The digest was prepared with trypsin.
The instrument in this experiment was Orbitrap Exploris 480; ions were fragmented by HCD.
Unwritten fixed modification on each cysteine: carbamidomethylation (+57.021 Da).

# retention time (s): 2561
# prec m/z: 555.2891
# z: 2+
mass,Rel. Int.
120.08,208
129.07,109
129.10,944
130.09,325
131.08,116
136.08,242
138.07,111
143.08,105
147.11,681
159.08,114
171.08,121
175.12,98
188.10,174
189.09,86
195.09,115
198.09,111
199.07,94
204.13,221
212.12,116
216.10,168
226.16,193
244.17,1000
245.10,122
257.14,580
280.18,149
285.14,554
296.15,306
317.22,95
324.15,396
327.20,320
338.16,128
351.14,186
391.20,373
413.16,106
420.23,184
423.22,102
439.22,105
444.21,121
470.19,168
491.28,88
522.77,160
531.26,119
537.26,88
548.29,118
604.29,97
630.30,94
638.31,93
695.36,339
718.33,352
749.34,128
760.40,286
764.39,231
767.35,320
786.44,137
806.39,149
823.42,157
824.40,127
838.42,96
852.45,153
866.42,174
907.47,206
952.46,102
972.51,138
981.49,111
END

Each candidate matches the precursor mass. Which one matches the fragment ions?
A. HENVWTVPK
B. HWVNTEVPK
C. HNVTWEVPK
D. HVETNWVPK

HWVNTEVPK (B). Matched fragment ions of the b and y series: 5 for A, 9 for B, 6 for C and 5 for D.

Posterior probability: 0.99
Ions assigned:
m/z 147.11: y1
m/z 244.17: y2
m/z 786.44: y7
m/z 324.15: b2
m/z 423.22: b3
m/z 537.26: b4
m/z 638.31: b5
m/z 767.35: b6
m/z 866.42: b7
m/z 129.10: y1-H2O
m/z 130.09: y1-NH3
m/z 226.16: y2-H2O
m/z 749.34: b6-H2O
m/z 296.15: a2
m/z 838.42: a7
m/z 444.21: VNTE internal
Probable co-eluting peptide: ASEQFQCIK, 2+, precursor 555.77. Ions: b2 159.08, y3 420.23, y4 548.29, y5 695.36, y6 823.42, y7 952.46